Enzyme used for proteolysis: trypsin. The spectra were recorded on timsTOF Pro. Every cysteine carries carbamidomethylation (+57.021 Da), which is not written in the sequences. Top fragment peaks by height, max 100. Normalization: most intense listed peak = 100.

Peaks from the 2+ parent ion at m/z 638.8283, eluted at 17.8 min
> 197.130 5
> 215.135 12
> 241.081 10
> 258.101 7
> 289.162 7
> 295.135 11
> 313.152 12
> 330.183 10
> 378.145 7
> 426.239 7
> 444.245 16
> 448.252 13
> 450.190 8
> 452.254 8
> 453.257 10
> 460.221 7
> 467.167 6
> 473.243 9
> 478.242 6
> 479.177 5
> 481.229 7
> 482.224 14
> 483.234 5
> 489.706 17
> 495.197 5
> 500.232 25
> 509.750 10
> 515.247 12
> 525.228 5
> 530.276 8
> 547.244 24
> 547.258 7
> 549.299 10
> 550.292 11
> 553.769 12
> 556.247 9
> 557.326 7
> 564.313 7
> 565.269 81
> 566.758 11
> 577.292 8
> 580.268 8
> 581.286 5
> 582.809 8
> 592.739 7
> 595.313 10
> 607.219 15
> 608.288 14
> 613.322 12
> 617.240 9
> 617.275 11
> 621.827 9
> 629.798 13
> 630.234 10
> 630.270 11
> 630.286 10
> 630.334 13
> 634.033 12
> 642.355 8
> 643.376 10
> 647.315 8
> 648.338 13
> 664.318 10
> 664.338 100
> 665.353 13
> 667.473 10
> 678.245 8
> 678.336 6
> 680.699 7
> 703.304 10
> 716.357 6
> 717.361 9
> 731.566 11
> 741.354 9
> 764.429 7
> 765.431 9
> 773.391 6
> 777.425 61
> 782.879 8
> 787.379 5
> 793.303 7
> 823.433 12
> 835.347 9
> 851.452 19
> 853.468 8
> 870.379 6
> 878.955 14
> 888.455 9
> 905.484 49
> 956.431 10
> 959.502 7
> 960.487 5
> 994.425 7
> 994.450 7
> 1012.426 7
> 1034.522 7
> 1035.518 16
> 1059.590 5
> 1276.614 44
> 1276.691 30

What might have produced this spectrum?
ELEQLVEFNR
Conf.: almost certain, 99%

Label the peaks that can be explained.
215.14 a2, 289.16 y2, 444.25 y7-H2O(2+), 482.22 b4-H2O, 500.23 b4, 547.26 y4-H2O, 565.27 y4, 595.31 b5-H2O, 613.32 b5, 647.32 y5-NH3, 664.34 y5, 777.43 y6, 823.43 b7-H2O, 888.46 y7-NH3, 905.48 y7, 1034.52 y8

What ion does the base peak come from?
The peak at m/z 664.338 is y5: the last 5 residues (VEFNR), charge 1+.

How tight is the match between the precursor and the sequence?
The error is -3.0 ppm, given a calculated m/z of 638.8302.

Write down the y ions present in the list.
y2, y4, y5, y6, y7 and y8.